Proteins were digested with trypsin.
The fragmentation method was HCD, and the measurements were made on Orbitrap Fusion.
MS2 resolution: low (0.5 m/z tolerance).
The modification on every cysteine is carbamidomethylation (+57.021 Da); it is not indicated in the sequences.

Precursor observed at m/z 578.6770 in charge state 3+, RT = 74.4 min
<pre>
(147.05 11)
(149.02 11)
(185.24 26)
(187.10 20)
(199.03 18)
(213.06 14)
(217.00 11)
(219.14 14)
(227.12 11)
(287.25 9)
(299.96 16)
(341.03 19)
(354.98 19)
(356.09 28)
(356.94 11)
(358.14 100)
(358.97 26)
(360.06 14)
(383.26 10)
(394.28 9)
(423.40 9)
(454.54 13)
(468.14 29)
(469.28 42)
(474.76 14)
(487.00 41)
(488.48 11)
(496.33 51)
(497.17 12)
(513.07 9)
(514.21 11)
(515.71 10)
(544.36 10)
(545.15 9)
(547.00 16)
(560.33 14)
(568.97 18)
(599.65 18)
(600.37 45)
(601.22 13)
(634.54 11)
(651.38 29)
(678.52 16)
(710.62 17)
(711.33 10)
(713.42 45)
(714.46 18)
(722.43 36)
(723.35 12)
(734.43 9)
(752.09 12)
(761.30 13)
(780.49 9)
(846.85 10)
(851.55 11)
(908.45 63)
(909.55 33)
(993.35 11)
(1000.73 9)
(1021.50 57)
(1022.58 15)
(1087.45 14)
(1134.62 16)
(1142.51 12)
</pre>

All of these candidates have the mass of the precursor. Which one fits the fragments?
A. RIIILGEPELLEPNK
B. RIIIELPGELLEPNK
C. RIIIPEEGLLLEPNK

The answer is RIIIPEEGLLLEPNK, option C. How many b and y ions does each candidate match? 10 for A, 10 for B and 14 for C.

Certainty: firm
Fragment ions: 147.05: y1, 358.14: y3, 358.97: y3 13C, 383.26: b3, 487.00: y4, 496.33: b4, 497.17: b4 13C, 600.37: y5, 601.22: y5 13C, 713.42: y6, 714.46: y6 13C, 722.43: b6, 723.35: b6 13C, 851.55: b7, 908.45: b8, 909.55: b8 13C, 1021.50: b9, 1022.58: b9 13C, 1134.62: b10